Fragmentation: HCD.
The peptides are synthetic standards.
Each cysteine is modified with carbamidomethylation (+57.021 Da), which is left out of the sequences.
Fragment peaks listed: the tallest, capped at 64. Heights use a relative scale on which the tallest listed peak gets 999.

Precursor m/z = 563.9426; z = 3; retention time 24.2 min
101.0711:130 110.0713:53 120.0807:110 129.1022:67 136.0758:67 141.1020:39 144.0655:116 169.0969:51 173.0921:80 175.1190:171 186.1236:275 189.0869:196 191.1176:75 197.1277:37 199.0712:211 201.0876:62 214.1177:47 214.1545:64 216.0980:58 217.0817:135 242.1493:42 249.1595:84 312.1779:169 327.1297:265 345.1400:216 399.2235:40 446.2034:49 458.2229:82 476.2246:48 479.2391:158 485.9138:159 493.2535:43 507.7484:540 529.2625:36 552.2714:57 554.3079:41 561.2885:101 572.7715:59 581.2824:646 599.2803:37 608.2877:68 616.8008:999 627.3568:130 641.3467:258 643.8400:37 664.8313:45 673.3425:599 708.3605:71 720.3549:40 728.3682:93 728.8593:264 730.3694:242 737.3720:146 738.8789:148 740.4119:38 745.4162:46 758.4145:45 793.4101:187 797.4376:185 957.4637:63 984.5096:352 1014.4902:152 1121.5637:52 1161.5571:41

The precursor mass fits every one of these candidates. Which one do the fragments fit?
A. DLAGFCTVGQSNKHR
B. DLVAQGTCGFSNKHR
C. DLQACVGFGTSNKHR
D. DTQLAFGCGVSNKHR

Candidate D. Matched b and y ions by option: 4 for A, 5 for B, 4 for C and 19 for D.

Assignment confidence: 0.99
Peak assignments: 101.0711 imm. Q; 110.0713 imm. H; 120.0807 imm. F; 175.1190 y1; 189.0869 a2; 199.0712 b2-H2O; 214.1545 int QL-CO; 217.0817 b2; 242.1493 int QL; 312.1779 y2; 327.1297 b3-H2O; 345.1400 b3; 399.2235 y7++; 458.2229 b4; 479.2391 y8++; 507.7484 y9++; 529.2625 b5; 572.7715 y10-NH3++; 581.2824 y10++; 608.2877 y11-NH3++; 616.8008 y11++; 641.3467 y5; 664.8313 y12-NH3++; 673.3425 y12++; 728.3682 y13-H2O++; 728.8593 y13-NH3++; 737.3720 y13++; 740.4119 y6; 797.4376 y7; 957.4637 y8; 1014.4902 y9; 1161.5571 y10